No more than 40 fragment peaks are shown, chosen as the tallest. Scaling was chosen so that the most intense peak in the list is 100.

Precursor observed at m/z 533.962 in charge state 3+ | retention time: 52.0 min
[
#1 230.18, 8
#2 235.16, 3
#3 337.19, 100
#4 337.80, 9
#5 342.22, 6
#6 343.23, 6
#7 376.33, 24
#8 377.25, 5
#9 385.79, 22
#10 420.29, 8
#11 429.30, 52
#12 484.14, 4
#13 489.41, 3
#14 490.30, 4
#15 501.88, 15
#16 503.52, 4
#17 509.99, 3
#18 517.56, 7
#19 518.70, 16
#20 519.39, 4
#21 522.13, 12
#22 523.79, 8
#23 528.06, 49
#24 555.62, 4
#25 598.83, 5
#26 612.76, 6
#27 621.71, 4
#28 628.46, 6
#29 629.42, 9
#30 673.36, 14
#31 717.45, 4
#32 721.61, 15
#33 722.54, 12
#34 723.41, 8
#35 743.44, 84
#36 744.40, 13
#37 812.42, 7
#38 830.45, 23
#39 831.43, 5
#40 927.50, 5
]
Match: (tmt)-IWVDSPHC(cam)K(tmt)
Confidence in the match: almost certain, 99%
Not ruled out: nothing close
PTMs: a TMT 6/10/11-plex tag on the N-terminus, carbamidomethylation on C8 and a TMT 6/10/11-plex tag on K9
Calculated monoisotopic mass: 1598.8645 Da
From protein: Integrator complex subunit 1 (INTS1, Q8N201)
Position in protein: 239-247
Protein's organism: Homo sapiens
Neutral mass: 1598.864 Da
Residues whose order the peaks leave open: W2-V3, H7-C8
Ions assigned:
y3^2+ 337.19
b1 343.23
y1 376.33
y1 isotope 377.25
y4^2+ 385.79
y5^2+ 429.30
b7-18^2+ 523.79
precursor-18^3+ 528.06
b8^2+ 612.76
b3 628.46
y8^2+ 629.42
y3 673.36
b4 743.44
b4 isotope 744.40
b5-18 812.42
b5 830.45
b5 isotope 831.43
b6 927.50

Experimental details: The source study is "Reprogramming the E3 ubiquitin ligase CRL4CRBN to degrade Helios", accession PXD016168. Taxonomy: Homo sapiens. Experimental condition: run type: fraction series; strain: Jurkat; material: cells; health: T-cell acute lymphoblastic leukemia cell line; time: 4 hours; tmt channels: vehicle (DMSO) x3, ALV1 1 µM, ALV2 1 µM; fraction: 4. The proteins were cleaved with trypsin. Acquired on Orbitrap Fusion Lumos with CID. Expect fragment mass errors of up to 0.5 m/z.